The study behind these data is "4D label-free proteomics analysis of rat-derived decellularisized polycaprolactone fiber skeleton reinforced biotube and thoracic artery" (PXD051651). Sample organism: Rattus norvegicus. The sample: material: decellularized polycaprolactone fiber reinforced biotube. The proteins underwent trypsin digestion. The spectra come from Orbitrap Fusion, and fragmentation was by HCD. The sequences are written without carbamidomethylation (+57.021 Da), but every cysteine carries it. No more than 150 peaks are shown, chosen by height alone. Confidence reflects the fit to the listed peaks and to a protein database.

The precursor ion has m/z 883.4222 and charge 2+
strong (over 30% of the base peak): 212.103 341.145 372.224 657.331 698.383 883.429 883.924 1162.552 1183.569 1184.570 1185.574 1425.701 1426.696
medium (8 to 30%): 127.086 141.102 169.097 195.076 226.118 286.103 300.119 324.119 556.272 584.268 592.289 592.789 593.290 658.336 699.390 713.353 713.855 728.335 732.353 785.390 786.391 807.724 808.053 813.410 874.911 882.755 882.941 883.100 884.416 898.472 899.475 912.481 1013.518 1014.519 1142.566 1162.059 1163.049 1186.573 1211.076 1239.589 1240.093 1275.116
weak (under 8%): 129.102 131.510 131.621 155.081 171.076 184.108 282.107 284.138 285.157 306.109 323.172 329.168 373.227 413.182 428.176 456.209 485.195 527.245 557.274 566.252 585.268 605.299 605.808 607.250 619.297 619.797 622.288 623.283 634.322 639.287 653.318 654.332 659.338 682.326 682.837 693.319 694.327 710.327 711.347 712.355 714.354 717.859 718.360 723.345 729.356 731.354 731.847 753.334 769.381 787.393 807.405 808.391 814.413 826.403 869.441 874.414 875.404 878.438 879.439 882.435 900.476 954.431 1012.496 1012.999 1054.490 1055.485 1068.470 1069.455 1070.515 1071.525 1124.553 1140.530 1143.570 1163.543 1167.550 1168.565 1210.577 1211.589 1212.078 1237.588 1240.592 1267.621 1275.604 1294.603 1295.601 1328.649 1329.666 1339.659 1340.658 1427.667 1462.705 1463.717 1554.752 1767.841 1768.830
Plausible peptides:
1. NPEPWETVDPTQPQK, probability 0.99
Mods: none | Error: -1.1 ppm | Cleavages seen: 10 of 14 | Neutral mass: 1764.830 Da
Fragment assignments:
129.102 y1-18
184.108 a2
195.076 b2-17
212.103 b2
324.119 b3-17
341.145 b3
372.224 y3
373.227 y3+i
413.182 int EPW
607.250 b5-17
698.383 y6
699.390 y6+i
713.353 y12^2
713.855 y12^2+i
714.354 y12^2+2i
813.410 y7
814.413 y7+i
826.403 y14^2
874.414 parent-18^2
874.911 parent-17^2
875.404 parent-17^2+i
883.429 parent^2
883.924 parent^2+i
912.481 y8
1013.518 y9
1014.519 y9+i
1068.470 b9
1124.553 y10-18
1142.566 y10
1143.570 y10+i
1328.649 y11
1425.701 y12
1426.696 y12+i
1554.752 y13